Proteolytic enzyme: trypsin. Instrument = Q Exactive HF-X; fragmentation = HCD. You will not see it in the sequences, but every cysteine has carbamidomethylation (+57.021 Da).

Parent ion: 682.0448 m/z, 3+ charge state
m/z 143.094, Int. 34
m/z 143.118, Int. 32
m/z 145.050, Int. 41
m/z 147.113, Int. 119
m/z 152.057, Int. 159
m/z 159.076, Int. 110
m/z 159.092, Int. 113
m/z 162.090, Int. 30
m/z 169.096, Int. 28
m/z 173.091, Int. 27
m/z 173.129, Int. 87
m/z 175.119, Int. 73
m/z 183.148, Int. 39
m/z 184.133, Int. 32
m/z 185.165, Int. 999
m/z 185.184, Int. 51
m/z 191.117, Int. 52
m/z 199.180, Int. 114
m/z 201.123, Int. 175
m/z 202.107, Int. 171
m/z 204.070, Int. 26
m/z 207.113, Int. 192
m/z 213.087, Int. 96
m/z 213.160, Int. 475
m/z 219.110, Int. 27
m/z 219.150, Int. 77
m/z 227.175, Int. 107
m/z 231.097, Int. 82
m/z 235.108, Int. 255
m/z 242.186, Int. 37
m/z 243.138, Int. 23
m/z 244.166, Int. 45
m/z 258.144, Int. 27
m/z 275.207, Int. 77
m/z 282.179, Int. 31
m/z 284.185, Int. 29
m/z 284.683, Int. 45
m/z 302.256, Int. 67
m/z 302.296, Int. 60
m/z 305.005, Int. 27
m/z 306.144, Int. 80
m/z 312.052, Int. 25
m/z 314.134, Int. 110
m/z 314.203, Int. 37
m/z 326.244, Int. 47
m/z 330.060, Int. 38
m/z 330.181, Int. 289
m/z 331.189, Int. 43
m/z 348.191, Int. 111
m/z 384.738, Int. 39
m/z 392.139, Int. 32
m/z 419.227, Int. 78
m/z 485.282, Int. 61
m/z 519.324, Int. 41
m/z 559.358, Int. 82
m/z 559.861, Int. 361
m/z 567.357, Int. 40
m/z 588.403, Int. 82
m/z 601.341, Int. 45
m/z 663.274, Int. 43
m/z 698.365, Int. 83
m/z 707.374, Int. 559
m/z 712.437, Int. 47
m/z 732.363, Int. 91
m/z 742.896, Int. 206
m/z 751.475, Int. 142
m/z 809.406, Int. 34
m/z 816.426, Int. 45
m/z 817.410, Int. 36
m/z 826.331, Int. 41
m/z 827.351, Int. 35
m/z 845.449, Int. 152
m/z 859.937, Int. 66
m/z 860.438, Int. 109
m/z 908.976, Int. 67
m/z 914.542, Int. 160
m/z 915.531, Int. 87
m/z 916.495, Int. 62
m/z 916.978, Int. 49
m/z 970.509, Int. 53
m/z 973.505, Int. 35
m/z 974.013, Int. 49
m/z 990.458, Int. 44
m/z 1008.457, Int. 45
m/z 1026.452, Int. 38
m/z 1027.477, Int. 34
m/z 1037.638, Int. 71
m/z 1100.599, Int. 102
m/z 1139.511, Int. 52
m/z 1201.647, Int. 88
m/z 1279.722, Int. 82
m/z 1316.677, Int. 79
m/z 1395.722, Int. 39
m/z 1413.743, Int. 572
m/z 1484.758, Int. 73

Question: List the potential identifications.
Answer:
  VILSFAPDTWYYSLLKK [very high]

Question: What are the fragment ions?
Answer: 147.113 y1, 275.207 y2, 588.403 y5, 751.475 y6, 914.542 y7, 1100.599 y8, 1201.647 y9, 601.341 y9^2, 1316.677 y10, 1413.743 y11, 707.374 y11^2, 1484.758 y12, 742.896 y12^2, 816.426 y13^2, 859.937 y14^2, 916.495 y15^2, 213.160 b2, 326.244 b3, 1395.722 y11-H2O, 698.365 y11-H2O^2, 185.165 a2, 169.096 int AP, 173.129 int LS-CO, 199.180 int IL-CO, 201.123 int LS, 207.113 int SF-CO, 213.087 int PD, 227.175 int IL, 235.108 int SF, 242.186 int LK, 306.144 int SFA, 314.134 int PDT, 330.181 int LSF-H2O, 348.191 int LSF, 419.227 int LSFA, 663.274 int PDTWY, 159.092 imm. W, 860.438 y14^2 13C

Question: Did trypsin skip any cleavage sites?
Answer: 1: after K16.

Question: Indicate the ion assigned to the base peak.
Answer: m/z 185.165 is due to a2, that is, the first 2 residues (VI), charge 1+, minus CO.